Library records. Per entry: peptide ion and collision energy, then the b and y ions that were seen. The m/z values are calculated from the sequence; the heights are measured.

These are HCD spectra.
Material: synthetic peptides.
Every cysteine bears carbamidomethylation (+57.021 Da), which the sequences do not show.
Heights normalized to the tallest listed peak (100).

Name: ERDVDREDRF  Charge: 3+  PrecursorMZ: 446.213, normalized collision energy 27
(166.086,50) "y1"|(361.683,75) "y5++"|(401.178,50) "b3"
(468.730,100) "y7++"|(508.226,25) "b8++"|(526.244,50) "y8++"
(615.273,50) "b5"

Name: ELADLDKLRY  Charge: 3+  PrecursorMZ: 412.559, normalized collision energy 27
(290.184,2) "y4++"|(338.182,2) "y2"|(347.698,4) "y5++"
(404.240,24) "y6++"|(451.266,7) "y3"|(461.753,33) "y7++"
(497.272,100) "y8++"|(553.814,6) "y9++"|(579.361,8) "y4"
(694.388,13) "y5"|(807.472,4) "y6"|(922.499,2) "y7"

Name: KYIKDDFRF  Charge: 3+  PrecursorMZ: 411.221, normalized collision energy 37
(166.086,8) "y1"|(292.166,3) "b2"|(322.187,52) "y2"
(405.250,4) "b3"|(414.206,13) "y6++"|(469.256,100) "y3"
(470.748,3) "y7++"|(584.283,32) "y4"|(699.310,47) "y5"
(827.405,42) "y6"|(940.489,7) "y7"

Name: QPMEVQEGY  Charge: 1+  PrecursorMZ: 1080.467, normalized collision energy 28
(182.081,19) "y1"|(226.119,12) "b2"|(239.103,38) "y2"
(368.145,15) "y3"|(486.202,58) "b4"|(496.204,73) "y4"
(585.270,100) "b5"|(595.272,19) "y5"|(713.329,35) "b6"
(724.315,4) "y6"|(842.371,35) "b7"|(855.355,8) "y7"
(899.393,23) "b8"|(952.408,19) "y8"

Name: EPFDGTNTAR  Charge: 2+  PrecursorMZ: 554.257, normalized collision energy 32
(175.119,12) "y1"|(227.103,3) "b2"|(246.156,12) "y2"
(347.204,14) "y3"|(441.209,2) "y8++"|(461.247,31) "y4"
(489.736,14) "y9++"|(562.294,23) "y5"|(619.316,100) "y6"
(734.343,84) "y7"|(881.411,49) "y8"|(978.464,1) "y9"

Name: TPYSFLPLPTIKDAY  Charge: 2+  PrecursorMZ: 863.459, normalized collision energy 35
(182.081,12) "y1"|(199.108,77) "b2"|(253.118,4) "y2"
(362.171,43) "b3"|(368.145,2) "y3"|(404.216,2) "y7++"
(449.203,51) "b4"|(496.240,88) "y4"|(596.271,32) "b5"
(609.324,27) "y5"|(709.356,37) "b6"|(710.372,12) "y6"
(737.403,5) "b13++"|(806.408,6) "b7"|(807.425,100) "y7"
(812.935,2) "y14++"|(919.492,16) "b8"|(920.509,13) "y8"
(1016.545,1) "b9"|(1017.562,70) "y9"|(1117.593,4) "b10"
(1130.646,18) "y10"|(1230.677,2) "b11"|(1277.714,6) "y11"
(1364.746,11) "y12"|(1527.809,6) "y13"

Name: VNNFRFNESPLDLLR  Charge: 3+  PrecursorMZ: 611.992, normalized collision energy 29
(175.119,7) "y1"|(214.119,27) "b2"|(288.203,3) "y2"
(316.169,1) "b5++"|(328.162,5) "b3"|(363.729,72) "y6++"
(401.287,20) "y3"|(407.245,10) "y7++"|(446.725,4) "b7++"
(475.230,1) "b4"|(511.246,11) "b8++"|(516.314,30) "y4"
(554.762,6) "b9++"|(603.289,2) "b10++"|(629.398,21) "y5"
(631.331,3) "b5"|(680.373,8) "y11++"|(726.451,100) "y6"
(753.907,19) "y12++"|(778.399,2) "b6"|(810.928,68) "y13++"
(813.483,19) "y7"|(867.950,56) "y14++"|(892.442,4) "b7"
(942.525,3) "y8"|(1021.485,8) "b8"|(1108.517,12) "b9"

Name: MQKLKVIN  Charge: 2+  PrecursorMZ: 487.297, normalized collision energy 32
(133.061,77) "y1"|(246.145,32) "y2"|(260.106,59) "b2"
(357.747,7) "y6++"|(364.728,8) "b6++"|(388.201,11) "b3"
(421.270,13) "b7++"|(421.777,9) "y7++"|(473.308,26) "y4"
(501.285,29) "b4"|(586.392,40) "y5"|(629.380,14) "b5"
(714.487,100) "y6"|(728.449,35) "b6"|(841.533,9) "b7"
(842.546,14) "y7"

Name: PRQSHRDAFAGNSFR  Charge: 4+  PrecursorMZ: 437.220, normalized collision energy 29
(175.119,11) "y1"|(205.113,3) "y3++"|(254.161,1) "b2"
(262.135,2) "y4++"|(293.151,8) "b7+++"|(316.830,14) "b8+++"
(322.187,14) "y2"|(365.853,10) "b9+++"|(381.710,2) "b6++"
(389.532,7) "b10+++"|(408.539,3) "b11+++"|(409.219,31) "y3"
(439.223,24) "b7++"|(446.553,2) "b12+++"|(474.742,52) "b8++"
(523.262,20) "y4"|(548.276,100) "b9++"|(580.284,26) "y5"
(583.794,20) "b10++"|(612.305,36) "b11++"|(651.321,5) "y6"
(669.327,8) "b12++"

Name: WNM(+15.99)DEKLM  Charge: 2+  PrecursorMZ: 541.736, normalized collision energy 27
(150.058,100) "y1"|(263.142,29) "y2"|(301.130,20) "b2"
(391.237,10) "y3"|(391.675,5) "y6++"|(410.668,7) "b6++"
(448.165,10) "b3"|(448.696,6) "y7++"|(467.210,19) "b7++"
(520.280,12) "y4"|(563.192,7) "b4"|(635.307,17) "y5"
(692.234,13) "b5"|(782.342,49) "y6"|(820.329,20) "b6"
(896.385,47) "y7"|(933.413,58) "b7"